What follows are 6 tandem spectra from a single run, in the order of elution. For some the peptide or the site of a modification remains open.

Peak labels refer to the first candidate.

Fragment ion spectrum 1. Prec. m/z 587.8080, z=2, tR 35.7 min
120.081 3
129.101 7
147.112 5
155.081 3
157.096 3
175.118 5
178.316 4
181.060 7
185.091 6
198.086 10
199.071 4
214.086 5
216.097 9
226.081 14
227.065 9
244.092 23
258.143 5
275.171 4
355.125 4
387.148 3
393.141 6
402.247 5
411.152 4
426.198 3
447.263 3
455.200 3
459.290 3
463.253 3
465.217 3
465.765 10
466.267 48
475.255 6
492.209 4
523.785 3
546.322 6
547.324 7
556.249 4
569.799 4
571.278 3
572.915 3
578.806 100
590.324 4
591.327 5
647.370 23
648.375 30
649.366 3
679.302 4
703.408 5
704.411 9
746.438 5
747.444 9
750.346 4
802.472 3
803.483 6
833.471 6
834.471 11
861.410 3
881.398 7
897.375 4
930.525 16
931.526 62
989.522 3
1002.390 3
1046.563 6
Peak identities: 147.11 is y1 +K, 275.17 is y2 +Q, 459.29 is y4 +AL, 546.32 is y5 +S, 647.37 is y6 +T, 746.44 is y7 +V, 833.47 is y8 +S, 930.53 is y9 +P, 465.77 is y9++, 244.09 is b2 +QD, 129.10 is y1-H2O, 258.14 is y2-NH3, 226.08 is b2-H2O, 227.07 is b2-NH3, 411.15 is b4-NH3, 216.10 is a2, 157.10 is internal-PS-CO, 185.09 is internal-PS, 466.27 is y9++ isotope, 547.32 is y5 isotope, 648.38 is y6 isotope, 747.44 is y7 isotope, 834.47 is y8 isotope, 931.53 is y9 isotope
Call: QDPSVTSALQK with an M+1 precursor
Confidence: secure, 99%

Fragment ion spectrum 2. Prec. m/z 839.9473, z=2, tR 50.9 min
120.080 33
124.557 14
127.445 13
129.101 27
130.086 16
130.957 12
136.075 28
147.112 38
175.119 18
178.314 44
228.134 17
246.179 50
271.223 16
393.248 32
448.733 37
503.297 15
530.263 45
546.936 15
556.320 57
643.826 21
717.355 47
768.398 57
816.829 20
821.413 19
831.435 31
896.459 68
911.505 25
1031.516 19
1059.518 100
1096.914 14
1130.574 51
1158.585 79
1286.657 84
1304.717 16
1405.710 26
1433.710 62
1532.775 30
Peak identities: 147.11 is y1 +K, 246.18 is y2 +V, 393.25 is y3 +F, 911.51 is y8, 556.32 is b5, 768.40 is b7 +PD, 896.46 is b9 +GA, 448.73 is b9++, 1059.52 is b10 +Y, 530.26 is b10++, 1158.59 is b11 +V, 1286.66 is b12 +Q, 643.83 is b12++, 1433.71 is b13 +F, 717.36 is b13++, 1532.78 is b14 +V, 129.10 is y1-H2O, 130.09 is y1-NH3, 503.30 is y4-H2O, 1405.71 is a13, 831.44 is prec-NH3++, 228.13 is internal-VQ, 120.08 is F immonium, 136.08 is Y immonium
Call: RSIAQPDGAYVQFVK
Confidence: secure, 99%

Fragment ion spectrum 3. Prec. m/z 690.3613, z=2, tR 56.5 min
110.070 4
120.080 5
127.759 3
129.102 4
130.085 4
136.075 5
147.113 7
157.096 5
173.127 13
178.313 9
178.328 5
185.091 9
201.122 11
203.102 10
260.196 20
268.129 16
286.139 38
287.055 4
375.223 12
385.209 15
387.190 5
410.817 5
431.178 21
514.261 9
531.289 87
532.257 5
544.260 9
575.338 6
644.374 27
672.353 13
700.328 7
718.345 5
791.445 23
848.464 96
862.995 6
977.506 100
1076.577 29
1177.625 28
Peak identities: 531.29 is y5, 644.37 is y6 +I, 791.45 is y7 +F, 848.46 is y8 +G, 977.51 is y9 +E, 1076.58 is y10 +V, 1177.63 is y11 +T, 203.10 is b2 +TT, 532.26 is b5 +TVE, 185.09 is b2-H2O, 286.14 is b3-H2O, 385.21 is b4-H2O, 718.35 is b7-H2O, 173.13 is internal-TV-CO, 201.12 is internal-TV, 387.19 is internal-TVEG, 120.08 is F immonium
Call: TTTVEGFIPTTGR
Confidence: secure, 99%

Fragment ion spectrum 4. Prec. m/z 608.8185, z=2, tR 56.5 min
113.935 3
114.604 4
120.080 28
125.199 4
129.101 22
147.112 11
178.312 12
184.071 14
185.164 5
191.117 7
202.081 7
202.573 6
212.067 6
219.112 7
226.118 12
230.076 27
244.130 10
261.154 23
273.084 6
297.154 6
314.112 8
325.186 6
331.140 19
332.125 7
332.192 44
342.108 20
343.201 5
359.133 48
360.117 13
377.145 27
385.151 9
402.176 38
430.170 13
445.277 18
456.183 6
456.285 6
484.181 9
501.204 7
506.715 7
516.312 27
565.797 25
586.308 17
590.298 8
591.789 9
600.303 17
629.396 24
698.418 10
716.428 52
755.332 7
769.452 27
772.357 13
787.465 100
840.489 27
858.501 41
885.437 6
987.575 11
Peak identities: none
Call: not identified

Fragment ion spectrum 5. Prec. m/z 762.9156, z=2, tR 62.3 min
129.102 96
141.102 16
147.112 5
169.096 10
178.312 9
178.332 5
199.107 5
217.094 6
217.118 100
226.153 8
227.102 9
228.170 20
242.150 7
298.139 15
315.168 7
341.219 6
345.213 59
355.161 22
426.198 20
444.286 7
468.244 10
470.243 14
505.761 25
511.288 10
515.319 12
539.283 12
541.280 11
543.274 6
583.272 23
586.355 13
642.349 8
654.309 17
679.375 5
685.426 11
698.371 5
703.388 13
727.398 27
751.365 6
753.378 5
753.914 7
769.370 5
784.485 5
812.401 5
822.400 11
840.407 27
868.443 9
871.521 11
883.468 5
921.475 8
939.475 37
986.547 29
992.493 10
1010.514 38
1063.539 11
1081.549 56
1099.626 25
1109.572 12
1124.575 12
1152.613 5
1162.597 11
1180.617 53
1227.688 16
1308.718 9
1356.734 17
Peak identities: 217.12 is y2 +PT, 345.21 is y3 +K, 444.29 is y4 +V, 515.32 is y5 +A, 586.36 is y6 +A, 685.43 is y7 +V, 784.49 is y8 +V, 871.52 is y9 +S, 986.55 is y10 +D, 1099.63 is y11 +L, 1227.69 is y12 +Q, 1356.73 is y13 +E, 727.40 is y14++ +P, 169.10 is b2 +AP, 298.14 is b3 +E, 426.20 is b4 +Q, 539.28 is b5 +L, 654.31 is b6 +D, 840.41 is b8 +SV, 939.48 is b9 +V, 1010.51 is b10 +A, 1081.55 is b11 +A, 1180.62 is b12 +V, 1308.72 is b13 +K, 703.39 is b14++ +P, 199.11 is y2-H2O, 822.40 is b8-H2O, 921.48 is b9-H2O, 992.49 is b10-H2O, 1063.54 is b11-H2O, 1162.60 is b12-H2O, 141.10 is a2, 511.29 is a5, 753.91 is prec-H2O++, 226.15 is internal-KP, 227.10 is internal-PE, 228.17 is internal-VK, 242.15 is internal-QL, 341.22 is internal-VVAA, 355.16 is internal-PEQ, 468.24 is internal-PEQL, 583.27 is internal-PEQLD
Call: APEQLDSVVAAVKPT
Confidence: secure, 99%

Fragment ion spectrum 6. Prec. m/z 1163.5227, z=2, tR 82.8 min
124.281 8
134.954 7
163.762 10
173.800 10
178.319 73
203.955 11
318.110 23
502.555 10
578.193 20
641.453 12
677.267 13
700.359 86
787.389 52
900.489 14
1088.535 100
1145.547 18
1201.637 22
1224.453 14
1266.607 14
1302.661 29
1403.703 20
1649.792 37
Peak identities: 700.36 is y6, 787.39 is y7 +S, 1088.54 is y10 +GML, 1302.66 is y12 +TL, 1403.70 is y13 +T, 318.11 is b3 +AMD
Call: AMDM[Oxidation]EVC[Nethylmaleimide]TTLGMLSPEQAQK with an M+2 precursor
Confidence: probable, 85%

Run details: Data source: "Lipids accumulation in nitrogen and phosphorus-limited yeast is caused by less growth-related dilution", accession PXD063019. Species in the dataset: Yarrowia lipolytica and Rhodotorula toruloides. Experimental condition: strain: IFO0880; material: cells; method: label-free data-dependent acquisition, Orbitrap Fusion Lumos. Proteins were digested with trypsin. Frag. method: HCD.